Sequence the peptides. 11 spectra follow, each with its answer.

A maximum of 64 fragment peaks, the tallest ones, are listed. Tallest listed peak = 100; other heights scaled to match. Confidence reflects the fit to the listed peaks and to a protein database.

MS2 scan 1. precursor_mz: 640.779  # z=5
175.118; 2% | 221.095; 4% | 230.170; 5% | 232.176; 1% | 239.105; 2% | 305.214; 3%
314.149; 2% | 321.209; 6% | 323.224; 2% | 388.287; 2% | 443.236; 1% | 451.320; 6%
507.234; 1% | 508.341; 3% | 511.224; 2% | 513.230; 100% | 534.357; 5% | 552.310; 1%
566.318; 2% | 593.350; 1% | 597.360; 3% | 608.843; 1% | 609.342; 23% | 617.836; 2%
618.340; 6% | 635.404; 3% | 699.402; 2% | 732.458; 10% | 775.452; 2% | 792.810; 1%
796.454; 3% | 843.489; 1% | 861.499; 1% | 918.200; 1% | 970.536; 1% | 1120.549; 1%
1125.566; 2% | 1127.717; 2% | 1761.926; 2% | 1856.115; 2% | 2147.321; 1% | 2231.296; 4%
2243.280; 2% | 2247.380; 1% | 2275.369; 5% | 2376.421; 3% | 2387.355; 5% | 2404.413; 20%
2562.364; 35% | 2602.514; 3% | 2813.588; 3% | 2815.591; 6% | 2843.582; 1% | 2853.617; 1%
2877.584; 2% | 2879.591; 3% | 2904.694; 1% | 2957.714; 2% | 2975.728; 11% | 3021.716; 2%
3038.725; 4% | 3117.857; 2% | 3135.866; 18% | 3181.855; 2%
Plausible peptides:
- (tmtpro)-GRPPK(tmtpro)PLGGGTSK(tmtpro)EEPTM(ox)K(tmtpro) 0.90
Calculated mass: 3198.8541 Da | Backbone bonds with an ion: 5 of 18 | Source protein: Sister chromatid cohesion protein PDS5 homolog B (Pds5b, Q4VA53) | Protein positions: 1289-1307
Peaks accounted for:
| m/z | ion |
|---|---|
| 451.32 | y1 |
| 699.40 | y3 |
| 796.45 | y4 |
| 2275.37 | b14 |
| 2404.41 | b15 |
| 2602.51 | b17 |
| 534.36 | y2-CH4SO |
| 635.40 | y3-CH4SO |
| 732.46 | y4-CH4SO |
| 861.50 | y5-CH4SO |
| 1127.72 | b5-NH3 |
| 2247.38 | a14 |
| 2376.42 | a15 |
| 305.21 | cleaved tag |

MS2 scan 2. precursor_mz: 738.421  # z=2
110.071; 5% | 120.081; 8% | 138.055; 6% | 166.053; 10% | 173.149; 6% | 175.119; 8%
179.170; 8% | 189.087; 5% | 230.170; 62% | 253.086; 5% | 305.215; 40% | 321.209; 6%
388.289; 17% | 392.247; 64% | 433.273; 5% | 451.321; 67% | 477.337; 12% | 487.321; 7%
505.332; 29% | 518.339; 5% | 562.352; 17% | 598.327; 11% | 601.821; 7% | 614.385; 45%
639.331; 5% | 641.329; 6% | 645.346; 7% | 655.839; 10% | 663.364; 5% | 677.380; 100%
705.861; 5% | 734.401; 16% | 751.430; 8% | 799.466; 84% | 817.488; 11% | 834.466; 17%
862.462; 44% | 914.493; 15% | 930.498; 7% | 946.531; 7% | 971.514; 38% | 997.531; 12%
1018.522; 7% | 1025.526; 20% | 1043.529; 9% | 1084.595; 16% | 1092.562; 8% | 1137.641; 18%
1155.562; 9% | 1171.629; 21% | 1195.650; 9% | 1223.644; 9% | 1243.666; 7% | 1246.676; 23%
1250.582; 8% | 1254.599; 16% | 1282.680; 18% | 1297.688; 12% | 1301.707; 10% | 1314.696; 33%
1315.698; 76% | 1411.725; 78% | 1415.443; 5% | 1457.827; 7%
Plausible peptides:
- (tmtpro)-SIGDGQYK(tmtpro) 0.99
Calculated mass: 1474.8277 Da | Backbone bonds with an ion: 7 of 7 | Source protein: Integrin-linked kinase-associated serine/threonine phosphatase 2C (Ilkap, Q8R0F6) | Protein positions: 292-299
Peaks accounted for:
| m/z | ion |
|---|---|
| 451.32 | y1 |
| 614.39 | y2 |
| 799.47 | y4 |
| 914.49 | y5 |
| 971.51 | y6 |
| 1084.60 | y7 |
| 392.25 | b1 |
| 505.33 | b2 |
| 562.35 | b3 |
| 677.38 | b4 |
| 734.40 | b5 |
| 862.46 | b6 |
| 1025.53 | b7 |
| 487.32 | b2-H2O |
| 477.34 | a2 |
| 834.47 | a6 |
| 997.53 | a7 |
| 305.22 | cleaved tag |

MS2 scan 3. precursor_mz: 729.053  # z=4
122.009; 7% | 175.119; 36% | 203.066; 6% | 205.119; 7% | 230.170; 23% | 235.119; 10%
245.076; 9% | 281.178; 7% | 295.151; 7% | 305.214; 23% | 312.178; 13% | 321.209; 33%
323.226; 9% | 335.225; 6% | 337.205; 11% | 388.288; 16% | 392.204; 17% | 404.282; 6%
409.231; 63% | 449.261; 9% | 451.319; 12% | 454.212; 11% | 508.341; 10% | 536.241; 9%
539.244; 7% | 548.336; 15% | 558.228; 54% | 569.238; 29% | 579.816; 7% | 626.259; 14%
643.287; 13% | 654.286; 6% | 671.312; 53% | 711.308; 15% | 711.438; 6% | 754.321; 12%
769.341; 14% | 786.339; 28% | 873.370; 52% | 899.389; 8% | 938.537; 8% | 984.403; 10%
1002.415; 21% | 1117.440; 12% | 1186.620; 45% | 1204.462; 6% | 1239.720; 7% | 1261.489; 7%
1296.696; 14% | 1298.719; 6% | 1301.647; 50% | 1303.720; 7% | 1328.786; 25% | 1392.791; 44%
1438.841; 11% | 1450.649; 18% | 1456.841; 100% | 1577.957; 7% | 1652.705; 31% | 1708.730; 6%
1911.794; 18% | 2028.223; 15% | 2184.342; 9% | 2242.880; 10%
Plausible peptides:
- [+304.2071]-C[+45.9877]DGQK[+304.2071]DC[+45.9877]SDGSDESDLC[+45.9877]PHR 0.90
Source protein: Low-density lipoprotein receptor-related protein 2 (Lrp2, A2ARV4) | Protein positions: 3534-3553
Peaks accounted for:
| m/z | ion |
|---|---|
| 175.12 | y1 |
| 312.18 | y2 |
| 409.23 | y3 |
| 205.12 | y3^2+ |
| 558.23 | y4 |
| 671.31 | y5 |
| 786.34 | y6 |
| 873.37 | y7 |
| 1002.42 | y8 |
| 1117.44 | y9 |
| 1204.46 | y10 |
| 1261.49 | y11 |
| 454.21 | b1 |
| 569.24 | b2 |
| 626.26 | b3 |
| 754.32 | b4 |
| 1186.62 | b5 |
| 1301.65 | b6 |
| 1450.65 | b7 |
| 769.34 | b8^2+ |
| 1652.71 | b9 |
| 1911.79 | b12 |
| 2242.88 | b15 |
| 295.15 | y2-NH3 |
| 392.20 | y3-NH3 |
| 654.29 | y5-NH3 |
| 984.40 | y8-H2O |
| 203.07 | internal SD |
| 235.12 | internal PH |
| 245.08 | internal DE |
| 548.34 | internal K[+304.2071]D |
| 305.21 | cleaved tag |

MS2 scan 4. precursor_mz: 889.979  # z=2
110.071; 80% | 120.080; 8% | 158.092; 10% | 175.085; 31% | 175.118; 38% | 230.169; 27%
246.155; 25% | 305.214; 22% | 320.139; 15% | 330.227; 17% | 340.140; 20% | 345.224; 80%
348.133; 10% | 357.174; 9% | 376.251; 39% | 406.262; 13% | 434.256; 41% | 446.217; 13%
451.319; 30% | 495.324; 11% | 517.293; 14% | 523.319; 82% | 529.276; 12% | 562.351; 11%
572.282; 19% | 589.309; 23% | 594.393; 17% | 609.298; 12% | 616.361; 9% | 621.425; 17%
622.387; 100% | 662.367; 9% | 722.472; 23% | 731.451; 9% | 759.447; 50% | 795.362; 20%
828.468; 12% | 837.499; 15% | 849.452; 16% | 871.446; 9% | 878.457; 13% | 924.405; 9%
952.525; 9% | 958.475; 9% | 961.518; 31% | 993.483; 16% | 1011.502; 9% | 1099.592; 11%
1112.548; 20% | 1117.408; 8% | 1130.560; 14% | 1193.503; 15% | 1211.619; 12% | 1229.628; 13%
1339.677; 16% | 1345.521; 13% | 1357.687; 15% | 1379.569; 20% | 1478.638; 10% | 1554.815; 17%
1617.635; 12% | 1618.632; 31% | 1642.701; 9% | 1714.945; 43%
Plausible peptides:
- (tmtpro)-EM(ox)VFDDTGLK(tmtpro) 0.90
Calculated mass: 1777.9417 Da | Backbone bonds with an ion: 7 of 9 | Source protein: Tyrosine-protein phosphatase non-receptor type 1 (Ptpn1, P35821) | Protein positions: 132-141
Peaks accounted for:
| m/z | ion |
|---|---|
| 451.32 | y1 |
| 621.43 | y3 |
| 722.47 | y4 |
| 837.50 | y5 |
| 952.53 | y6 |
| 1099.59 | y7 |
| 434.26 | b1 |
| 517.29 | b2-CH4SO |
| 616.36 | b3-CH4SO |
| 878.46 | b5-CH4SO |
| 993.48 | b6-CH4SO |
| 406.26 | a1 |
| 120.08 | imm. F |
| 305.21 | cleaved tag |

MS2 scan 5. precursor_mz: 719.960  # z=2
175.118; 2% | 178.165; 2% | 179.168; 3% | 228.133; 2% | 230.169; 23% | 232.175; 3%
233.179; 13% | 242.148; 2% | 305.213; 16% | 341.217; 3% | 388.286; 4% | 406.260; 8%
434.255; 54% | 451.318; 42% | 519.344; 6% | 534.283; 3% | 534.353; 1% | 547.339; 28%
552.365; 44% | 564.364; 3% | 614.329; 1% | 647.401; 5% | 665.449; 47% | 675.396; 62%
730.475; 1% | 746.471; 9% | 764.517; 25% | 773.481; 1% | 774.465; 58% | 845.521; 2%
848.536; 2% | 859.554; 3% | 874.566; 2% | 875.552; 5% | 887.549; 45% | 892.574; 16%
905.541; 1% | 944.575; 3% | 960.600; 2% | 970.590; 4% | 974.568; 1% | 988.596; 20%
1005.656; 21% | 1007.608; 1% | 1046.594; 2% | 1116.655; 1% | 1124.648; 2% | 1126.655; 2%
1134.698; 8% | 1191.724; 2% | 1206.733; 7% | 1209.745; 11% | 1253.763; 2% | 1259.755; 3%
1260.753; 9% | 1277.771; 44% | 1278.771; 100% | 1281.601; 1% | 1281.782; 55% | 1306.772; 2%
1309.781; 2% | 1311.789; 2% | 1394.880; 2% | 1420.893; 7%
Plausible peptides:
- (tmtpro)-ELQVLTK(tmtpro) 0.99
Calculated mass: 1437.9052 Da | Backbone bonds with an ion: 6 of 6 | Source protein: Xaa-Arg dipeptidase (Pm20d2, A3KG59) | Protein positions: 277-283
Peaks accounted for:
| m/z | ion |
|---|---|
| 451.32 | y1 |
| 552.37 | y2 |
| 665.45 | y3 |
| 764.52 | y4 |
| 892.57 | y5 |
| 1005.66 | y6 |
| 434.26 | b1 |
| 547.34 | b2 |
| 675.40 | b3 |
| 774.47 | b4 |
| 887.55 | b5 |
| 988.60 | b6 |
| 534.35 | y2-H2O |
| 874.57 | y5-H2O |
| 875.55 | y5-NH3 |
| 970.59 | b6-H2O |
| 406.26 | a1 |
| 519.34 | a2 |
| 647.40 | a3 |
| 746.47 | a4 |
| 859.55 | a5 |
| 960.60 | a6 |
| 228.13 | internal QV |
| 242.15 | internal LQ |
| 341.22 | internal LQV |
| 305.21 | cleaved tag |

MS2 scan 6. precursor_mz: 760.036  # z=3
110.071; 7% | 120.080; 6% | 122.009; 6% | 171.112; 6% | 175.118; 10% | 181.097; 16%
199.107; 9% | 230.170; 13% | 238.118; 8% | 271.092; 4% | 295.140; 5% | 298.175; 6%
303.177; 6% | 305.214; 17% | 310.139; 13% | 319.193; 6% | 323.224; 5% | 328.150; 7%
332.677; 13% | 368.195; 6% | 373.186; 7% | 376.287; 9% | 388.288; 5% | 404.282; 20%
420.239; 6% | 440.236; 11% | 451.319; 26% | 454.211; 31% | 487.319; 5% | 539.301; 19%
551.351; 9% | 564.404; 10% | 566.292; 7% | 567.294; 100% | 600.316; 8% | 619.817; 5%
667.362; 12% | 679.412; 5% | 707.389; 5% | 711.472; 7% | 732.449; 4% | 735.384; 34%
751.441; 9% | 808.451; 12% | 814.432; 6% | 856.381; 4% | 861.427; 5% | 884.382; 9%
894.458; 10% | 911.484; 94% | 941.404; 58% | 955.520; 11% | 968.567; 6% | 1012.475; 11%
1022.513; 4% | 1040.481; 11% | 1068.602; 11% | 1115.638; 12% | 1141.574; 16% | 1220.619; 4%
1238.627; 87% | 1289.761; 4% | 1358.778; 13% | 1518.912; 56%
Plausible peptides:
- [+304.2071]-C[+45.9877]IPAC[+45.9877]GVPTEPFQVHQR 0.90
Source protein: Complement C1s-1 subcomponent (C1s1, Q8CG14) | Protein positions: 421-437
Peaks accounted for:
| m/z | ion |
|---|---|
| 175.12 | y1 |
| 303.18 | y2 |
| 440.24 | y3 |
| 539.30 | y4 |
| 667.36 | y5 |
| 814.43 | y6 |
| 911.48 | y7 |
| 1141.57 | y9 |
| 1238.63 | y10 |
| 619.82 | y10^2+ |
| 454.21 | b1 |
| 567.29 | b2 |
| 735.38 | b4 |
| 884.38 | b5 |
| 941.40 | b6 |
| 894.46 | y7-NH3 |
| 1022.51 | y8-H2O |
| 1220.62 | y10-H2O |
| 707.39 | a4 |
| 856.38 | a5 |
| 171.11 | internal PT-CO |
| 181.10 | internal PT-H2O |
| 199.11 | internal PT |
| 298.18 | internal VPT |
| 310.14 | internal PTE-H2O |
| 328.15 | internal PTE |
| 373.19 | internal PFQ |
| 110.07 | imm. H |
| 120.08 | imm. F |
| 305.21 | cleaved tag |

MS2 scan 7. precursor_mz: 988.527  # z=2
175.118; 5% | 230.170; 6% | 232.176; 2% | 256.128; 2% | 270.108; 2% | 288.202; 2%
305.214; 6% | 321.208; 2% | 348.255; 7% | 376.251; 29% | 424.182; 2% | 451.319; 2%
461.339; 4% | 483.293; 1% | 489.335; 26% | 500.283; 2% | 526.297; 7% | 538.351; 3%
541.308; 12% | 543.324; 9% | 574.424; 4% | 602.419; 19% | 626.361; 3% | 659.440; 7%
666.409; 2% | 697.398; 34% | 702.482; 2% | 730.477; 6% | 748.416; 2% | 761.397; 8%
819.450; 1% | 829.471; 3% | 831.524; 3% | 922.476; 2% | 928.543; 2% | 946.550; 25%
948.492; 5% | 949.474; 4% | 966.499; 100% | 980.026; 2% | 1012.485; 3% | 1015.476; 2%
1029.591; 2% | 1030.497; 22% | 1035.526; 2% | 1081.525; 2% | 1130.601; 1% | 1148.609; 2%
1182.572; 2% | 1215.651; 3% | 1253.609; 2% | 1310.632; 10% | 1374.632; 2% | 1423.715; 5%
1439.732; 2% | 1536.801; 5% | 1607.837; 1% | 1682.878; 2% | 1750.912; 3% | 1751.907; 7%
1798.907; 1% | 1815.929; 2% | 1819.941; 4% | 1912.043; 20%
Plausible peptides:
- (tmtpro)-ALIGATDPGDAM(ox)PGTIR 0.99
Calculated mass: 1975.0369 Da | Backbone bonds with an ion: 11 of 16
Peaks accounted for:
| m/z | ion |
|---|---|
| 175.12 | y1 |
| 288.20 | y2 |
| 543.32 | y5 |
| 761.40 | y7 |
| 1030.50 | y10 |
| 1374.63 | y14 |
| 376.25 | b1 |
| 489.34 | b2 |
| 602.42 | b3 |
| 659.44 | b4 |
| 730.48 | b5 |
| 831.52 | b6 |
| 946.55 | b7 |
| 1215.65 | b10 |
| 526.30 | y5-NH3 |
| 626.36 | y6-CH4SO |
| 697.40 | y7-CH4SO |
| 966.50 | y10-CH4SO |
| 1012.49 | y10-H2O |
| 1081.53 | y11-CH4SO |
| 1182.57 | y12-CH4SO |
| 1253.61 | y13-CH4SO |
| 1310.63 | y14-CH4SO |
| 1423.72 | y15-CH4SO |
| 1536.80 | y16-CH4SO |
| 928.54 | b7-H2O |
| 348.26 | a1 |
| 461.34 | a2 |
| 574.42 | a3 |
| 702.48 | a5 |
| 256.13 | internal PGT |
| 270.11 | internal DPG |
| 305.21 | cleaved tag |

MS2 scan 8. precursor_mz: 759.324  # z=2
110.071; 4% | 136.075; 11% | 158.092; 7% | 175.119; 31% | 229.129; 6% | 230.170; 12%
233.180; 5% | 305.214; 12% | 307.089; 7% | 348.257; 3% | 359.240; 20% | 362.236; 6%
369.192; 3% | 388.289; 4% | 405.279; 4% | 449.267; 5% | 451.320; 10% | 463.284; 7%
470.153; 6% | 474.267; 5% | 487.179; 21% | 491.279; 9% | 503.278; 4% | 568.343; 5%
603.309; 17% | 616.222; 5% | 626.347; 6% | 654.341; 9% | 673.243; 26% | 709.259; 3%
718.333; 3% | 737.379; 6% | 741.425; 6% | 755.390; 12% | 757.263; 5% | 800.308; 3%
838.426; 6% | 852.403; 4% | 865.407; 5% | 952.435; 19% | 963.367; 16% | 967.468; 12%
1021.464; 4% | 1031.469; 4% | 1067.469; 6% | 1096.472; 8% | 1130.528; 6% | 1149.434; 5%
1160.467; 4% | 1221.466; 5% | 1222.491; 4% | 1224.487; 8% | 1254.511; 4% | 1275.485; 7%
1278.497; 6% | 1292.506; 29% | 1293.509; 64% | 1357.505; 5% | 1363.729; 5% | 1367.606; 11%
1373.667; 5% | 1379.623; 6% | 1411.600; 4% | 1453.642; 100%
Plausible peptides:
- [+304.2071]-GEYTM[+15.9949]EYC[+45.9877]R 0.90
Source protein: Elongation factor G, mitochondrial (Gfm1, Q8K0D5) | Protein positions: 711-719
Peaks accounted for:
| m/z | ion |
|---|---|
| 175.12 | y1 |
| 487.18 | y3 |
| 616.22 | y4 |
| 362.24 | b1 |
| 491.28 | b2 |
| 654.34 | b3 |
| 755.39 | b4 |
| 1031.47 | b6 |
| 158.09 | y1-NH3 |
| 307.09 | y2-NH3 |
| 470.15 | y3-NH3 |
| 800.31 | y6-CH4SO |
| 963.37 | y7-CH4SO |
| 737.38 | b4-H2O |
| 838.43 | b5-CH4SO |
| 967.47 | b6-CH4SO |
| 1130.53 | b7-CH4SO |
| 463.28 | a2 |
| 626.35 | a3 |
| 136.08 | imm. Y |
| 305.21 | cleaved tag |

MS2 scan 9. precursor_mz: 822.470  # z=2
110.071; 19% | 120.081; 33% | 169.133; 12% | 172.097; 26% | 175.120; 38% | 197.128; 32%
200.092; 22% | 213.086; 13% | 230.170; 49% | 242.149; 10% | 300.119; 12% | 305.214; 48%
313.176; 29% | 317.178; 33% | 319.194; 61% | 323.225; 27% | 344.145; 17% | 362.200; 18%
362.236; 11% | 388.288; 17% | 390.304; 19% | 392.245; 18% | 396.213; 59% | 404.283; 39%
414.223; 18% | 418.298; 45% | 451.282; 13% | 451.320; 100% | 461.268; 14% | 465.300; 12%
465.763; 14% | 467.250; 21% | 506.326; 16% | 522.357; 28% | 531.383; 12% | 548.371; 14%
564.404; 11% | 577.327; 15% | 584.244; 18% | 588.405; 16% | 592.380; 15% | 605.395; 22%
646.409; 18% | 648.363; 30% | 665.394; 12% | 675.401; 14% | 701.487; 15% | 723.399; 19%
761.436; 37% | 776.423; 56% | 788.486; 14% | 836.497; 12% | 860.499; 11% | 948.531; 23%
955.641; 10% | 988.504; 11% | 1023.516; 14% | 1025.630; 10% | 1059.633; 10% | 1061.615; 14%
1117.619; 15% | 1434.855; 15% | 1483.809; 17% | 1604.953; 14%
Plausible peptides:
- [+304.2071]-ILDDIC[+45.9877]VAK[+304.2071] 0.90
Source protein: Lysine--tRNA ligase (Kars1, Q99MN1) | Protein positions: 420-428
Peaks accounted for:
| m/z | ion |
|---|---|
| 451.32 | y1 |
| 522.36 | y2 |
| 418.30 | b1 |
| 531.38 | b2 |
| 646.41 | b3 |
| 761.44 | b4 |
| 1023.52 | b6 |
| 390.30 | a1 |
| 305.21 | cleaved tag |

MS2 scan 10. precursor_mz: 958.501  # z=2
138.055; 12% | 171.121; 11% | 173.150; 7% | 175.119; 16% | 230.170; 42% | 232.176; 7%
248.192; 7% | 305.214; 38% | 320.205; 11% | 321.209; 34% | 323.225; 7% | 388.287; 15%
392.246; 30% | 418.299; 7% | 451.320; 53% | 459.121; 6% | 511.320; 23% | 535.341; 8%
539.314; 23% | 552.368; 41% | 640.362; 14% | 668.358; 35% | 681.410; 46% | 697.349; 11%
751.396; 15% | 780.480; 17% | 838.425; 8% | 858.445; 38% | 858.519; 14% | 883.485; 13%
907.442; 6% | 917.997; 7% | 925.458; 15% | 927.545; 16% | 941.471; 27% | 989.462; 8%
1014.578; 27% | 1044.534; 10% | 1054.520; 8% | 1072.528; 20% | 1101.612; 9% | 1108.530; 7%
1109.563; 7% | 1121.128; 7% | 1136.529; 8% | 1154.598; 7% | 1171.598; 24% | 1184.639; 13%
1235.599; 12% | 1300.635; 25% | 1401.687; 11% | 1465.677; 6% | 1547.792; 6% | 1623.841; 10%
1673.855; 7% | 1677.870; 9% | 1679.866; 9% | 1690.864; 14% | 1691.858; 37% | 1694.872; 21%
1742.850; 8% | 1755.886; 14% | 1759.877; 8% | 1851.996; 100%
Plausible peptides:
- (tmtpro)-SFEM(ox)SSFVETK(tmtpro) 0.99
Calculated mass: 1914.9894 Da | Backbone bonds with an ion: 10 of 10
Peaks accounted for:
| m/z | ion |
|---|---|
| 451.32 | y1 |
| 552.37 | y2 |
| 681.41 | y3 |
| 780.48 | y4 |
| 927.55 | y5 |
| 1014.58 | y6 |
| 1101.61 | y7 |
| 392.25 | b1 |
| 539.31 | b2 |
| 668.36 | b3 |
| 989.46 | b6 |
| 1136.53 | b7 |
| 1235.60 | b8 |
| 1465.68 | b10 |
| 535.34 | y2-NH3 |
| 751.40 | b4-CH4SO |
| 838.43 | b5-CH4SO |
| 925.46 | b6-CH4SO |
| 1072.53 | b7-CH4SO |
| 1171.60 | b8-CH4SO |
| 1300.64 | b9-CH4SO |
| 1401.69 | b10-CH4SO |
| 511.32 | a2 |
| 640.36 | a3 |
| 1108.53 | a7 |
| 305.21 | cleaved tag |

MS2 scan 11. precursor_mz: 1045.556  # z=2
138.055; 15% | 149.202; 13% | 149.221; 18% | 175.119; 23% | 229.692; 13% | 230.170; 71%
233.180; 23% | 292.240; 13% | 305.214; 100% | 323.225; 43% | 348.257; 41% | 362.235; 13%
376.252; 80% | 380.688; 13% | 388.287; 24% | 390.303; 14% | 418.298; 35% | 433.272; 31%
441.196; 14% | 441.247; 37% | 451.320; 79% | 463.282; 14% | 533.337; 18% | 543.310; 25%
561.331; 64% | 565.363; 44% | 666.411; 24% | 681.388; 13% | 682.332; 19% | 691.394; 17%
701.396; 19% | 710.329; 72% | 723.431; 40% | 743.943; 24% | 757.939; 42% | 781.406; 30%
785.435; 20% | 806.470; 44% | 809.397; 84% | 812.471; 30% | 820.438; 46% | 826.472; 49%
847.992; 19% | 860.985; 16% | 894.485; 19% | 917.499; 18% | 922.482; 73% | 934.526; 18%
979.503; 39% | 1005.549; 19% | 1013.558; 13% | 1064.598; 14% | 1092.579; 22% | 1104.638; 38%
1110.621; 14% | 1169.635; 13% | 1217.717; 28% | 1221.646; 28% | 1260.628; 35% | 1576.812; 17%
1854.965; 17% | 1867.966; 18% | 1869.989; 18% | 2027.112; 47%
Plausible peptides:
- [+304.2071]-AGQC[+45.9877]VIGLQM[+15.9949]GTNK[+304.2071] 0.90
Source protein: Calponin-2 (Cnn2, Q08093) | Protein positions: 161-174
Peaks accounted for:
| m/z | ion |
|---|---|
| 451.32 | y1 |
| 565.36 | y2 |
| 666.41 | y3 |
| 723.43 | y4 |
| 376.25 | b1 |
| 433.27 | b2 |
| 561.33 | b3 |
| 710.33 | b4 |
| 809.40 | b5 |
| 922.48 | b6 |
| 979.50 | b7 |
| 1092.58 | b8 |
| 806.47 | y5-CH4SO |
| 934.53 | y6-CH4SO |
| 1104.64 | y8-CH4SO |
| 1217.72 | y9-CH4SO |
| 348.26 | a1 |
| 533.34 | a3 |
| 682.33 | a4 |
| 781.41 | a5 |
| 894.49 | a6 |
| 1064.60 | a8 |
| 1013.56 | precursor-CH4SO^2+ |
| 305.21 | cleaved tag |

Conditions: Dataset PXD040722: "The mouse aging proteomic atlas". Source species: Mus musculus. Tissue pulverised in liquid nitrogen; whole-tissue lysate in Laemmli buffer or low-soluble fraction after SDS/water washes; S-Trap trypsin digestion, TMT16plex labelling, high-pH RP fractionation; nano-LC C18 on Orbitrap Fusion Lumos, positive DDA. The sample was digested using trypsin. Instrument for these spectra: Orbitrap Fusion Lumos.